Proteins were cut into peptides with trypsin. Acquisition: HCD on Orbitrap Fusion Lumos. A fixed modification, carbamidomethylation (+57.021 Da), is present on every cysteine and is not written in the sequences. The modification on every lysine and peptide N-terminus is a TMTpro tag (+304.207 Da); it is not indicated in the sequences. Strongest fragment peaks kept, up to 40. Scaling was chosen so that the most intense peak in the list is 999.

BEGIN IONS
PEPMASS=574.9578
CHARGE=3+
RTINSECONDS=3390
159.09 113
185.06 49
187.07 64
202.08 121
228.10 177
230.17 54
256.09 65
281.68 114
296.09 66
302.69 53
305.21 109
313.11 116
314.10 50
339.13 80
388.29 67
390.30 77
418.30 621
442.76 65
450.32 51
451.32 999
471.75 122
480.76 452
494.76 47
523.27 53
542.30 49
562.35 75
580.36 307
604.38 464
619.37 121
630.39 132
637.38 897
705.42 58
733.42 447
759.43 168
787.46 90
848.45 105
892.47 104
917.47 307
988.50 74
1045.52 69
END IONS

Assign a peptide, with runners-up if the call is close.
LWEDS(ph)AGEK
Reliability: near certain
Alternatives: -

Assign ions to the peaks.
Imm-W = 159.09, int. GE = 187.07, y2-H2O²⁺ = 281.68, intact tag = 305.21, a1 = 390.30, b1 = 418.30, y1 = 451.32, precursor-H3PO4³⁺ = 542.30, y2-H2O = 562.35, y2 = 580.36, b2 = 604.38, y3-H2O = 619.37, y3 = 637.38, a3 = 705.42, b3 = 733.42, b4 = 848.45, y6-H3PO4 = 892.47, b5-H3PO4 = 917.47, b6-H3PO4 = 988.50, b7-H3PO4 = 1045.52

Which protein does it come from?
Protein polybromo-1 (PBRM1, Q86U86), residues 983 to 991.

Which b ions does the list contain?
b1, b2, b3 and b4.

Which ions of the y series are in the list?
y1, y2 and y3.